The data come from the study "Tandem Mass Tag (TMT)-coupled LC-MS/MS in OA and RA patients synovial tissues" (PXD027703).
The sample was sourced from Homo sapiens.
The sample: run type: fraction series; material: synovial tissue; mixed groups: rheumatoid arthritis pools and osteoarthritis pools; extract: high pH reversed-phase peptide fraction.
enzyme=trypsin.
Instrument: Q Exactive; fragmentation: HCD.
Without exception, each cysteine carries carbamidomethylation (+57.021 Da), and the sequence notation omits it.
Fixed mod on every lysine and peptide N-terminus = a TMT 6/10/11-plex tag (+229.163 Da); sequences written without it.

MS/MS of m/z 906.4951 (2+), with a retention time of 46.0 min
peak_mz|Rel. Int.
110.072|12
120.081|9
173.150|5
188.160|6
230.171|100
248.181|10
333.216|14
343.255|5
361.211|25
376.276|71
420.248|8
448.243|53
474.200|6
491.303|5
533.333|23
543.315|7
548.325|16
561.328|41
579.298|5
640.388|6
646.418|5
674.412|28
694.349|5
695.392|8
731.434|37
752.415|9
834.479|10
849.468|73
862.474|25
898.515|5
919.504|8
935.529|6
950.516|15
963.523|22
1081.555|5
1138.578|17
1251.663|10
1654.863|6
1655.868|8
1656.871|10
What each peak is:
  376.276 y(1)+
  491.303 y(2)+
  548.325 y(3)+
  695.392 y(4)+
  752.415 y(5)+
  849.468 y(6)+
  950.516 y(7)+
  1081.555 y(8)+
  1138.578 y(9)+
  1251.663 y(10)+
  361.211 b(1)+
  448.243 b(2)+
  561.328 b(3)+
  674.412 b(4)+
  731.434 b(5)+
  862.474 b(6)+
  963.523 b(7)+
  543.315 b(3)-H2O+
  333.216 a(1)+
  420.248 a(2)+
  533.333 a(3)+
  646.418 a(4)+
  834.479 a(6)+
  935.529 a(7)+
  474.200 internal PGFGD
  120.081 immonium F
  230.171 cleaved tag
Matches:
1) MSILGMTPGFGDK: 99%
Elemental formula: C75[13C]8H136N16[15N]2O22S2
Calculated mass: 1810.9727 Da
Error: +1.6 ppm
Share of listed intensity explained: 88%
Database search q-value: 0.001
Precursor neutral mass: 1810.976 Da
Peptide ends: one end was not made by the enzyme
Order not fixed by the main ion series: none